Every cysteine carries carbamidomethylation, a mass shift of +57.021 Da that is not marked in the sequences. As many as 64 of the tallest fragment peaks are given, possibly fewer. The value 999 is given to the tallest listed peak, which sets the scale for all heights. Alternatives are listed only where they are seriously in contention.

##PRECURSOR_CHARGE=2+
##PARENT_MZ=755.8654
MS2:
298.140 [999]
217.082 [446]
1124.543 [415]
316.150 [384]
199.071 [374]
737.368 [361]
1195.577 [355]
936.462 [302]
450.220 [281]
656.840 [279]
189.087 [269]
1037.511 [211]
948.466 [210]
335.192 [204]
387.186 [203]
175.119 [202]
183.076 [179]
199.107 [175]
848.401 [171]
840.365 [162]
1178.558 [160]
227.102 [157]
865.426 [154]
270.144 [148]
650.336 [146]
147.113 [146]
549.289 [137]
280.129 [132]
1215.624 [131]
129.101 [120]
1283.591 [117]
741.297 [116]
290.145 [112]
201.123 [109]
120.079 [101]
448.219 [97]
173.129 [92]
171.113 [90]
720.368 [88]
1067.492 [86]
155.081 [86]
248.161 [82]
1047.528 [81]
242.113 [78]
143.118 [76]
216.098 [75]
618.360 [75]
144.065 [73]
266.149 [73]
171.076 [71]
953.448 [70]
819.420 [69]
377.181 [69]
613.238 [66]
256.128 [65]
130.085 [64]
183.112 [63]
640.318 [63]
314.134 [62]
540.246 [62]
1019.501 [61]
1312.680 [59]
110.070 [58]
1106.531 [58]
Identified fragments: {"147.113": "y1 +K", "248.161": "y2 +T", "335.192": "y3 +S", "450.220": "y4 +D", "549.289": "y5 +V", "650.336": "y6 +T", "737.368": "y7 +S", "865.426": "y8 +Q", "936.462": "y9 +A", "1037.511": "y10 +T", "1124.543": "y11 +S", "1195.577": "y12 +A", "217.082": "b2 +DT", "316.150": "b3 +V", "387.186": "b4 +A", "129.101": "y1-H2O", "130.085": "y1-NH3", "848.401": "y8-NH3", "1019.501": "y10-H2O", "1106.531": "y11-H2O", "1178.558": "y12-NH3", "199.071": "b2-H2O", "298.140": "b3-H2O", "189.087": "a2", "143.118": "int. VA-CO", "171.113": "int. VA", "173.129": "int. TV-CO", "183.112": "int. TV-H2O", "201.123": "int. TV", "216.098": "int. QS"}
Assignment: DTVASTAQSTVDSTK
Assignment confidence: very high
Alternatives: none
Calculated monoisotopic mass: 1509.7158 Da
Mass error: +0.3 ppm
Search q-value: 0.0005
Residues whose order the peaks leave open: D1-T2

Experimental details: Organisms in this study: Spodoptera frugiperda and Trichoplusia ni. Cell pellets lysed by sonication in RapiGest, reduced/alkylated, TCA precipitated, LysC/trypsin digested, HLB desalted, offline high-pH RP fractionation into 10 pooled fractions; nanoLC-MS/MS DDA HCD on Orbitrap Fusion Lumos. Recorded for this sample: strain: Sf21; material: cells; extract: tryptic peptides, high pH reversed-phase prefractionated; method: MaxQuant Andromeda peak list, HCD FTMS. Digested with trypsin. Charge deconvolution was applied to those fragments whose charge was readable.